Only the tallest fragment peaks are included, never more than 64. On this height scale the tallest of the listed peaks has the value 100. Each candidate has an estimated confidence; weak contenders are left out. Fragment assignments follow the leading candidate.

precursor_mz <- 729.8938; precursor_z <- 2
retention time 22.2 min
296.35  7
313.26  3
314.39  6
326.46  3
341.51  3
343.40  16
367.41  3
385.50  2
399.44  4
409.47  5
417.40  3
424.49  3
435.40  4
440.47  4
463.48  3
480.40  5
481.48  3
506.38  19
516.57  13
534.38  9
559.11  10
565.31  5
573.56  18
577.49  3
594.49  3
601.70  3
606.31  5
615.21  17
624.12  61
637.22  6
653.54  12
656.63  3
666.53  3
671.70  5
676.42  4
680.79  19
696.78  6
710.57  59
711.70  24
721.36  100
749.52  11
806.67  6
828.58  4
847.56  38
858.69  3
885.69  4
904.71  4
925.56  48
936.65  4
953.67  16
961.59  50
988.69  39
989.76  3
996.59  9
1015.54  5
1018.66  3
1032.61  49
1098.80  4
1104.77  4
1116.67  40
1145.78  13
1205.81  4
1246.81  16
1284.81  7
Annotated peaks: 296.35 -> b3-H2O | 314.39 -> b3 | 343.40 -> y3 | 399.44 -> a4 | 409.47 -> b4-H2O | 424.49 -> y7^2+ | 480.40 -> b5-H2O | 506.38 -> y4 | 559.11 -> b10^2+ | 573.56 -> y10^2+ | 594.49 -> b6-H2O | 615.21 -> y11-H2O^2+ | 624.12 -> y11^2+ | 653.54 -> y5 | 680.79 -> y12^2+ | 710.57 -> y6 | 711.70 -> y6 M+1 | 721.36 -> precursor-H2O^2+ | 749.52 -> b7 | 806.67 -> b8 | 847.56 -> y7 | 936.65 -> b9-NH3 | 953.67 -> b9 | 961.59 -> y8 | 1015.54 -> y9-NH3 | 1032.61 -> y9 | 1098.80 -> b10-H2O | 1116.67 -> b10 | 1145.78 -> y10 | 1246.81 -> y11 | 1284.81 -> b12
Peptide: VLTIANHGFYPAR
How sure: high, 99%
Alternative assignments: none in contention
Mods: none
Formula: C68H103N19O17
Error: -3.3 ppm
Measured neutral mass: 1457.773 Da
Residues whose order the peaks leave open: P11-A12

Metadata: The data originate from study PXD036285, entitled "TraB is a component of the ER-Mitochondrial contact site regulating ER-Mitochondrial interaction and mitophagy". The sample originates from Arabidopsis thaliana. Conditions of this sample: material: cell suspension culture; strain: PSB-D. Digestion enzyme: trypsin. Instrument for these spectra: LTQ Orbitrap Velos. MS2 resolution: low (0.5 m/z tolerance).